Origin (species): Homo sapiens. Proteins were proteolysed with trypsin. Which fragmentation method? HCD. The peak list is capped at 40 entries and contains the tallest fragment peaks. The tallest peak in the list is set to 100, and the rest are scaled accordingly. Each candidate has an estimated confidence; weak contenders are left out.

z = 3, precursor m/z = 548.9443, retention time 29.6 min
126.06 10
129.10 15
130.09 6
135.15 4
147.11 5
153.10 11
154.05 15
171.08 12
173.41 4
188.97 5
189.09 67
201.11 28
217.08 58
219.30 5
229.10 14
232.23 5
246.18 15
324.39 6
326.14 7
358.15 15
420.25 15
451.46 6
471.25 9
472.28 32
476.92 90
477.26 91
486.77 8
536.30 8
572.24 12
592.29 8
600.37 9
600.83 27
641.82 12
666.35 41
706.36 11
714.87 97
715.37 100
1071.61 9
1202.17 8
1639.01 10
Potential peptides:
  SEPMEVDEKKPEVK (confidence 0.99)
Modifications: none; Error: +2.1 ppm; Cleavages seen: 9 of 13; Protein match: CREB-binding protein (CREBBP, Q92793); Taxon: Homo sapiens; Observed mass: 1643.811 Da
Ions assigned:
126.06 10 none
129.10 15 y1-H2O
130.09 6 y1-NH3
135.15 4 none
147.11 5 y1
153.10 11 none
154.05 15 none
171.08 12 none
173.41 4 none
188.97 5 none
189.09 67 a2
201.11 28 internal-PM-CO
217.08 58 b2
219.30 5 none
229.10 14 internal-PM
232.23 5 none
246.18 15 y2
324.39 6 none
326.14 7 none
358.15 15 internal-EPM
420.25 15 y7-H2O++
451.46 6 none
471.25 9 none
472.28 32 y4
476.92 90 y12+++
477.26 91 y12+++ 13C
486.77 8 y8++
536.30 8 y9++
572.24 12 internal-PMEVD
592.29 8 none
600.37 9 y5
600.83 27 y10++
641.82 12 none
666.35 41 y11++
706.36 11 y12-NH3++
714.87 97 y12++
715.37 100 y12++ 13C
1071.61 9 y9
1202.17 8 none
1639.01 10 none